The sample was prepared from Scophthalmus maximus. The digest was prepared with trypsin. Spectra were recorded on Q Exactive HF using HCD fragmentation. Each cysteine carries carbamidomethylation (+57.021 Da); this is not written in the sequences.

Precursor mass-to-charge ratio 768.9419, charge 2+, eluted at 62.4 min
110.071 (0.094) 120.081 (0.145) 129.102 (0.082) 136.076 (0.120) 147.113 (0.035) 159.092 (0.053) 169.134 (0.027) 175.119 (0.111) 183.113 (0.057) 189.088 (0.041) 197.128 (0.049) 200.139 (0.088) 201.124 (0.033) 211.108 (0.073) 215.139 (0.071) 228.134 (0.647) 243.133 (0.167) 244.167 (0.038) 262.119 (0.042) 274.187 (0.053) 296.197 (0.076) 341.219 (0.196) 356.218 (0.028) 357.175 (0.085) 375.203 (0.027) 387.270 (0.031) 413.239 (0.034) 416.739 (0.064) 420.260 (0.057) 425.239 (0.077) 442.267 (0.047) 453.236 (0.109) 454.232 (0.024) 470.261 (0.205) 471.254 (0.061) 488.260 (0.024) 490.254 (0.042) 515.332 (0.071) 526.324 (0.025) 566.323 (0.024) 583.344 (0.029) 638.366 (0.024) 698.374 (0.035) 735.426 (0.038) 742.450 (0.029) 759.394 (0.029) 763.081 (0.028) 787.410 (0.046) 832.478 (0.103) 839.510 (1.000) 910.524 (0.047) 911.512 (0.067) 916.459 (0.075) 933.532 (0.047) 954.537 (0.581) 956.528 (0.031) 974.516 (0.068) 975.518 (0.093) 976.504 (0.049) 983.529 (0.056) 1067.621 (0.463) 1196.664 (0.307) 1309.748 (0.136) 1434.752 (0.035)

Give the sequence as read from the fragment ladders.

The neutral mass calculated from the precursor m/z 768.9419 and charge 2+ is 1535.869 Da.

In the y series, reading runs from the C-terminus and begins at water plus a proton (19.018):
y1 175.119: +156.101 = R
y2 274.187: +99.068 = V
y3 387.270: +113.083 = L/I
y4 515.332: +128.062 = Q
y6 742.450: +227.118 = maybe L/I + N, or Q + V; order not shown
y7 839.510: +97.060 = P
y8 954.537: +115.027 = D
y9 1067.621: +113.084 = L/I
y10 1196.664: +129.043 = E
y11 1309.748: +113.084 = L/I
From: last y ion; to: whole peptide (MH+); difference: 227.13 = maybe A + R, or L/I + N, or Q + V; order not shown

Reading from the N-terminal end, the b series starts at a proton (1.007):
b2 228.134: +227.127 = maybe A + R, or L/I + N, or Q + V; order not shown
b3 341.219: +113.085 = L/I
b4 470.261: +129.042 = E
b5 583.344: +113.083 = L/I
b6 698.374: +115.030 = D

Sequence with mass gaps: [227.127]LELDP[227.118]QLVR. L is written for L/I.

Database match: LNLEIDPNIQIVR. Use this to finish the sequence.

The gap of 227.127 is LN, calculated 227.127.
The gap of 227.118 is NI, calculated 227.127.
The peptide's calculated mass is 1535.867 Da.

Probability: 99%
Fragment ions:
  175.12 y1
  200.14 a2
  211.11 b2-NH3
  215.14 int. LE-CO
  228.13 b2
  243.13 int. LE
  274.19 y2
  341.22 b3
  356.22 int. LEI
  357.18 int. NLE
  387.27 y3
  420.26 y7^2
  442.27 a4
  453.24 b4-NH3
  470.26 b4
  515.33 y4
  566.32 b5-NH3
  583.34 b5
  698.37 b6
  742.45 y6
  839.51 y7
  954.54 y8
  1067.62 y9
  1196.66 y10
  1309.75 y11